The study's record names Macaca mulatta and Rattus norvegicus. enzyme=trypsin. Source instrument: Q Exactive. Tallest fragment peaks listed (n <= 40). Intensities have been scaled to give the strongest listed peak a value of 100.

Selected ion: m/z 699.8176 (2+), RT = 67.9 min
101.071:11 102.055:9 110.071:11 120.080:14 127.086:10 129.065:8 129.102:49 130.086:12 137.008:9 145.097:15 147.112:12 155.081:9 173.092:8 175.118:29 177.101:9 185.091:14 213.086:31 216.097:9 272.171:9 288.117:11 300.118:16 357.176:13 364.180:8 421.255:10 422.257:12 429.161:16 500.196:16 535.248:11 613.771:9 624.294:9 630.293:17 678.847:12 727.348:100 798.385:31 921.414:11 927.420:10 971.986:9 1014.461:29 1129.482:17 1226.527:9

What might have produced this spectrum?
TAPDSEAPPGWDR (confidence 99%)

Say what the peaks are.
mz,ion
102.055,imm(E)
145.097,a2
155.081,b2-H2O
173.092,b2
175.118,y1
185.091,int. PD-CO
213.086,int. PD
288.117,int. SEA
300.118,int. PDS
364.180,y6++
429.161,int. PDSE
500.196,int. PDSEA
613.771,y11++
630.293,y5
727.348,y6
798.385,y7
927.420,y8
1014.461,y9
1129.482,y10
1226.527,y11

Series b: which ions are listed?
b2.

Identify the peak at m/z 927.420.
The signal at m/z 927.420 is annotated y8: the last 8 residues (EAPPGWDR), charge 1+.

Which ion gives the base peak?
That peak, m/z 727.348, is y6: the last 6 residues (PPGWDR), charge 1+.